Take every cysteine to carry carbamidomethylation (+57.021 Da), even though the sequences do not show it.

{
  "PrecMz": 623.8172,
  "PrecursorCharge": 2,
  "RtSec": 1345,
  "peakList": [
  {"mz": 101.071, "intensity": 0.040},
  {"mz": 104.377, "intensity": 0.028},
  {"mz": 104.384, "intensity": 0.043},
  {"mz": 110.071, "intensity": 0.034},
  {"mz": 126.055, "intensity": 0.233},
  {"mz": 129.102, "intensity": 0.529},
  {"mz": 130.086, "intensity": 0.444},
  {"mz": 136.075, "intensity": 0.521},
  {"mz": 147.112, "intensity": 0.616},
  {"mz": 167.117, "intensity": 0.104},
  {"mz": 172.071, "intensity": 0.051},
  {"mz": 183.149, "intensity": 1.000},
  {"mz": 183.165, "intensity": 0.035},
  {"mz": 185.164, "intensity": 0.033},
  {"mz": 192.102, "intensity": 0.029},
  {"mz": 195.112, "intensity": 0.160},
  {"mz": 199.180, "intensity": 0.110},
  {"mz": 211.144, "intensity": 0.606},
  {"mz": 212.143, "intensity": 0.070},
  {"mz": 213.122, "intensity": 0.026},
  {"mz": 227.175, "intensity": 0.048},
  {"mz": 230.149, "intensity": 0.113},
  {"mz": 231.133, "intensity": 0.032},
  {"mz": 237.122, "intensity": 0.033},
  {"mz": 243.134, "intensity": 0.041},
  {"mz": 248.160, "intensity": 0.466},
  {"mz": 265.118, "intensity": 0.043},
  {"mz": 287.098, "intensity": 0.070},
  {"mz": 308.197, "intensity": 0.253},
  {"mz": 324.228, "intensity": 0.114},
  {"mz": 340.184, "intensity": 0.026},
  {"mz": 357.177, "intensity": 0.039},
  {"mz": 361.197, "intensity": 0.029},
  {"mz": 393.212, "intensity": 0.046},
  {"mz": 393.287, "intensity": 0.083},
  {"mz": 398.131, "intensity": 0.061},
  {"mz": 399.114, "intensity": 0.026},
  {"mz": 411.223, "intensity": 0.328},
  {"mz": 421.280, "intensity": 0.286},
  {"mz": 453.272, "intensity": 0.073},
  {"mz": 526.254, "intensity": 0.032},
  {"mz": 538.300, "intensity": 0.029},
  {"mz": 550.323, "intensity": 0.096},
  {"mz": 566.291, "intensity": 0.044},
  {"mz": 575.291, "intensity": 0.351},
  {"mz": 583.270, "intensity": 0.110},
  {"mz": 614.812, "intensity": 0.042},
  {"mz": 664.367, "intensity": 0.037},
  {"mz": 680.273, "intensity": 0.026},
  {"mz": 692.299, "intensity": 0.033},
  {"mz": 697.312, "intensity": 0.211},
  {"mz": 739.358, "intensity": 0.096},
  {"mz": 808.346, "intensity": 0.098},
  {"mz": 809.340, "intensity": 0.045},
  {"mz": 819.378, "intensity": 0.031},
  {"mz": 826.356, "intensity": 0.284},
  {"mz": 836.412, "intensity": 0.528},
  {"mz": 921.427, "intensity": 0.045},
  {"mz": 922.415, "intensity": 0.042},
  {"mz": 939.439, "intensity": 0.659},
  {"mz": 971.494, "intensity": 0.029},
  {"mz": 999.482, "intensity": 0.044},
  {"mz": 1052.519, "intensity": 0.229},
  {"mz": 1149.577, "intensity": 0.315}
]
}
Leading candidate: PPIIENGDYTK (high, 99%)
PTMs: none | Chemical formula: C56H87N13O19 | Monoisotopic mass: 1245.6241 Da | Precursor mass error: -3.4 ppm | Explained intensity: 91% | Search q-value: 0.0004 | Source protein: Complement factor H (LOC106595673, A0ABM3CBC1) | Species: Salmo salar | Cleavage: one end was not made by the enzyme
Assignments: y(1)-H2O (129.10), y(1)-NH3 (130.09), imm. Y (136.08), y(1) (147.11), a(2) (167.12), int(NG) (172.07), int(PI-CO) (183.15), b(2) (195.11), int(II-CO) (199.18), int(PI) (211.14), int(II) (227.18), y(2)-H2O (230.15), y(2)-NH3 (231.13), int(YT-CO) (237.12), int(IE) (243.13), y(2) (248.16), int(YT) (265.12), int(NGD) (287.10), b(3) (308.20), int(PII) (324.23), int(IEN) (357.18), y(3)-H2O (393.21), a(4) (393.29), y(3) (411.22), b(4) (421.28), int(PIIE) (453.27), y(4) (526.25), b(5) (550.32), y(10)-H2O++ (566.29), y(10)++ (575.29), y(5) (583.27), parent-H2O++ (614.81), b(6) (664.37), y(6) (697.31), y(7)-H2O (808.35), b(8)-NH3 (819.38), y(7) (826.36), b(8) (836.41), y(8)-H2O (921.43), y(8)-NH3 (922.42), y(8) (939.44), b(9) (999.48), y(9) (1052.52), y(10) (1149.58)

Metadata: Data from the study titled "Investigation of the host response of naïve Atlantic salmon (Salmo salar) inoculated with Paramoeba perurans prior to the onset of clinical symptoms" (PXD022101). This sample is of Salmo salar origin. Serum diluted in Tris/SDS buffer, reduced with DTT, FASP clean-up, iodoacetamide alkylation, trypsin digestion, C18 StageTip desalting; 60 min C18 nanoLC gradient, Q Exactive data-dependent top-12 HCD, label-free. Sample details: material: blood serum. Digestion enzyme: trypsin. Note that the data were acquired on Q Exactive with HCD fragmentation.